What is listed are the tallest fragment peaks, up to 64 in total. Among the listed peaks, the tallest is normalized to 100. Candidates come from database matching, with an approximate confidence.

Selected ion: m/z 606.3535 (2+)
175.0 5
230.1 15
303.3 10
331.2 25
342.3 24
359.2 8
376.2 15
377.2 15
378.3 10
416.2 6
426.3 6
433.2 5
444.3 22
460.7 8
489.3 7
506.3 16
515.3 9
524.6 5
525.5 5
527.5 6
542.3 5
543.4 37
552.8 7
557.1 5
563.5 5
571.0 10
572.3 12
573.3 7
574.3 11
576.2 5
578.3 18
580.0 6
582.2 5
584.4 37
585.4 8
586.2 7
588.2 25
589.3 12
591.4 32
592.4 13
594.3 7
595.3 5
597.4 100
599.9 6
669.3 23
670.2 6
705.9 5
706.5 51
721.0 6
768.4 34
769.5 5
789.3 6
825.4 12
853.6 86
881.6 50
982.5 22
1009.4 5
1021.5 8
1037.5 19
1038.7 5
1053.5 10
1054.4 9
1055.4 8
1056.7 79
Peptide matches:
1. (tmt)-TIVYFPSR | 99%
PTMs: a TMT 6/10/11-plex tag on the N-terminus | Molecular formula: C55[13C]4H91N12[15N]O14 | Calculated mass: 1210.6913 Da | Precursor error: +0.9 ppm | Share of listed intensity explained: 53% | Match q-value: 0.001 | From protein: Glutathione S-transferase (Gstp3, Q8VC73) | Position in protein: 5-12 | Protein's organism: Mus musculus | Precursor neutral mass: 1210.692 Da | Termini: one end was not made by the enzyme | Order not shown by the fragments: P6-S7
Identified fragments: 175.0 -> y1; 303.3 -> a1; 331.2 -> b1; 342.3 -> y3-NH3; 359.2 -> y3; 416.2 -> a2; 426.3 -> b2-H2O; 444.3 -> b2; 489.3 -> y4-NH3; 506.3 -> y4; 515.3 -> a3; 525.5 -> b3-H2O; 543.4 -> b3; 597.4 -> precursor-H2O²⁺; 669.3 -> y5; 670.2 -> y5 13C; 706.5 -> b4; 768.4 -> y6; 769.5 -> y6 13C; 853.6 -> b5; 881.6 -> y7; 1037.5 -> b7; 1038.7 -> b7 13C

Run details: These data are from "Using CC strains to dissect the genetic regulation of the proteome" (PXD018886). This one is from Mus musculus. Sample details: material: liver; strain: Collaborative Cross inbred strains (mixed); mixed: 10 Collaborative Cross mice of both sexes plus pooled reference channel. Proteolysis: trypsin. Run on Orbitrap Fusion Lumos, fragmented with CID. Fragments were measured at unit resolution, so match them within 0.5 m/z.